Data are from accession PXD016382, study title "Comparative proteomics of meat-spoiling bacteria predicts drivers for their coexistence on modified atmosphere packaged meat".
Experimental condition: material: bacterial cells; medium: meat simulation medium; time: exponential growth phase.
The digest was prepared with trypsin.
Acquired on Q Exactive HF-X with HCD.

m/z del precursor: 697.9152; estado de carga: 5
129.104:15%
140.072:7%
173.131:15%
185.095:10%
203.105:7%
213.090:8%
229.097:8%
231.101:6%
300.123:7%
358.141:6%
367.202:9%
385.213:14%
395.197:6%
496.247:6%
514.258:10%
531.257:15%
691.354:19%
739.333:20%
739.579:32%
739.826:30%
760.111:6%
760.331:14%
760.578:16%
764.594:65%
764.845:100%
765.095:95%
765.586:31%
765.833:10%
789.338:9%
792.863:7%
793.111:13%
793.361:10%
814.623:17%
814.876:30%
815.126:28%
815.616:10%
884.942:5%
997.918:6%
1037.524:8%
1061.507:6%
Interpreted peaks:
691.354: y6+
1061.507: y10+
531.257: y10++
231.101: b2+
789.338: y7-NH3+
213.090: b2-H2O+
300.123: b3-H2O+
514.258: b5-H2O+
203.105: a2+
Likeliest peptide: ETSITYNREDTC(cam)ETC(cam)HGNGAKPGTDPVTC(cam)SK (0.60)
Measured neutral mass: 3484.540 Da